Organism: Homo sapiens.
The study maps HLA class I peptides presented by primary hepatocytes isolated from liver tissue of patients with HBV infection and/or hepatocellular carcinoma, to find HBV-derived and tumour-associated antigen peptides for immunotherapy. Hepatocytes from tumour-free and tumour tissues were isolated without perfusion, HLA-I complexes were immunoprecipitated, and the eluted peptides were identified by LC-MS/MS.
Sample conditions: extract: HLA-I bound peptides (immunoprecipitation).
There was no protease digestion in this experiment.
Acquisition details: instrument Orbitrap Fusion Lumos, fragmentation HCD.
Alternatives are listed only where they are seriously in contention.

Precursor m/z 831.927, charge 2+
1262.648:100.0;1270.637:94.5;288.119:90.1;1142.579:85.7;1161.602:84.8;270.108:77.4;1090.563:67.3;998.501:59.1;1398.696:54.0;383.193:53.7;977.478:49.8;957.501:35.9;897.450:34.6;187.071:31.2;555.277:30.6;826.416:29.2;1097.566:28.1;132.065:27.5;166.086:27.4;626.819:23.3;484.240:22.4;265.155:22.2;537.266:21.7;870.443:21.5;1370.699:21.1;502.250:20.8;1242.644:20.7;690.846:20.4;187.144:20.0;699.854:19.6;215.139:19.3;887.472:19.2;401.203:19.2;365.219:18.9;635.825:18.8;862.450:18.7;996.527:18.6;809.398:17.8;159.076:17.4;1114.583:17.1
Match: DATLTALDRGQQQVF (99%)
Backbone bonds with an ion: 12 of 14
From protein: Trifunctional enzyme subunit alpha, mitochondrial (HADHA, P40939)
Position in protein: 391-405
Species: Homo sapiens
Labelled peaks:
166.086	y1
265.155	y2
862.450	y7
977.478	y8
1090.563	y9
1161.602	y10
1262.648	y11
187.071	b2
288.119	b3
401.203	b4
502.250	b5
957.501	b9
1142.579	b11
1270.637	b12
635.825	b12²⁺
1398.696	b13
699.854	b13²⁺
270.108	b3-H2O
383.193	b4-H2O
484.240	b5-H2O
555.277	b6-H2O
626.819	b12-H2O²⁺
690.846	b13-H2O²⁺
159.076	a2
1114.583	a11
1242.644	a12
1370.699	a13
187.144	int(TL-CO)
215.139	int(TL)